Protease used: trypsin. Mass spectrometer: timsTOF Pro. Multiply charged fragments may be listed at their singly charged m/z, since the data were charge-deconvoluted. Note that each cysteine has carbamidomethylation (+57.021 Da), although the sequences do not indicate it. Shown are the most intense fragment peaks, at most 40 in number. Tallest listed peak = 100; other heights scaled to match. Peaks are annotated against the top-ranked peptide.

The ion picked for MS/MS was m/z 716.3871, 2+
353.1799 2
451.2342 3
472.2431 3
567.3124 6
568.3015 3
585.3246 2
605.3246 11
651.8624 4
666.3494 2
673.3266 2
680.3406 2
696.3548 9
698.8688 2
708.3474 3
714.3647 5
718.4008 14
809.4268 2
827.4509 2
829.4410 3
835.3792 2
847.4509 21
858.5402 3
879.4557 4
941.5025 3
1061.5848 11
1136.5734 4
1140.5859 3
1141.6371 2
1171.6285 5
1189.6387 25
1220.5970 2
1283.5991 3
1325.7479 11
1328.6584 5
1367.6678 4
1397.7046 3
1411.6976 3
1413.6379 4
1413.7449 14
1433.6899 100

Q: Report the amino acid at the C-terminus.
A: That is lysine (K).

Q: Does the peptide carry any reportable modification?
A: Yes, this peptide carries hydroxyisobutyrylation on K4.

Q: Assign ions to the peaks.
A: y6 (605.3246); y7 +I (718.4008); y8 +E (847.4509); y9 +K(hib) (1061.5848); y10 +Q (1189.6387); y11(2+) +L (651.8624); b4 (585.3246); b5 +E (714.3647); b6 +I (827.4509); b7 +N (941.5025); y8-H2O (829.4410); y10-H2O (1171.6285); b3-H2O (353.1799); b4-H2O (567.3124); b4-NH3 (568.3015); b5-H2O (696.3548); int QK(hib)E (472.2431)

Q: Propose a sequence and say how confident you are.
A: ELQK(hib)EINSLSGK
Conf.: fairly confident

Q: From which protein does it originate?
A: Coiled-coil domain-containing protein 22 (Ccdc22, Q9JIG7), residues 520 to 531.

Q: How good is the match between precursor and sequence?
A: Calculated m/z: 716.3881; error: -1.4 ppm.

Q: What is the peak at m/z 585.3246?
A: The m/z 585.3246 peak is b4, meaning the first 4 residues (ELQK), charge 1+.